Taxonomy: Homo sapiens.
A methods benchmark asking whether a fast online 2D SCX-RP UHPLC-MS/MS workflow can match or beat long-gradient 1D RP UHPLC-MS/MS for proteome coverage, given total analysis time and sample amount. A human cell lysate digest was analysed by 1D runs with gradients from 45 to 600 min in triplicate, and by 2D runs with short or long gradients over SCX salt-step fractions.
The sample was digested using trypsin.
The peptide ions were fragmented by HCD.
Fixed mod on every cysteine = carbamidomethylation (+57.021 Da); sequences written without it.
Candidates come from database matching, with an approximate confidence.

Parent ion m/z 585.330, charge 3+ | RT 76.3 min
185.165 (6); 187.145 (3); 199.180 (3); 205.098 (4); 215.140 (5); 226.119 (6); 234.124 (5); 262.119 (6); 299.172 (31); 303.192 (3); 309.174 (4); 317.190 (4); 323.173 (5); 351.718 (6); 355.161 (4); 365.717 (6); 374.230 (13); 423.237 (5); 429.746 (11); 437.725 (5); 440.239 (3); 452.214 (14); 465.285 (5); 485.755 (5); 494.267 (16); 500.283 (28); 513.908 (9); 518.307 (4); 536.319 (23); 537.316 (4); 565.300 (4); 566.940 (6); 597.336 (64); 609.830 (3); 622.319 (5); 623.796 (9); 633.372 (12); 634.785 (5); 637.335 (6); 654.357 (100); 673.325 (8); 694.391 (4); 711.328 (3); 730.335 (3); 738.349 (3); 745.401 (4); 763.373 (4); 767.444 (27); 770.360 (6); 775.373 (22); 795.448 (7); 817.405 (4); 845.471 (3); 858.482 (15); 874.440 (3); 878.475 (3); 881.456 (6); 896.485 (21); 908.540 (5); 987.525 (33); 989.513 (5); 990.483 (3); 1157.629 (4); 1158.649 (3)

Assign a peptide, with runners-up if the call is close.
1. LTIHAPPQELGPPVQ[Deamidated]R | 99%

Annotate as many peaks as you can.
mz,ion
500.283,y4
597.336,y5
299.172,y5++
654.357,y6
767.444,y7
896.485,y8
609.830,y11++
215.140,b2
465.285,b4
536.319,b5
633.372,b6
317.190,b6++
365.717,b7++
858.482,b8
429.746,b8++
987.525,b9
494.267,b9++
1157.629,b11
637.335,y6-NH3
878.475,y8-H2O
518.307,b5-H2O
485.755,b9-NH3++
187.145,a2
226.119,internal PQ
323.173,internal PPQ
355.161,internal PQE
423.237,internal TIHA
452.214,internal PPQE
565.300,internal PPQEL
622.319,internal PPQELG

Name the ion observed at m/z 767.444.
What appears at m/z 767.444 is y7, namely the last 7 residues (LGPPVQR), charge 1+.

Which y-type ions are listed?
y4, y5, y6, y7, y8 and y11.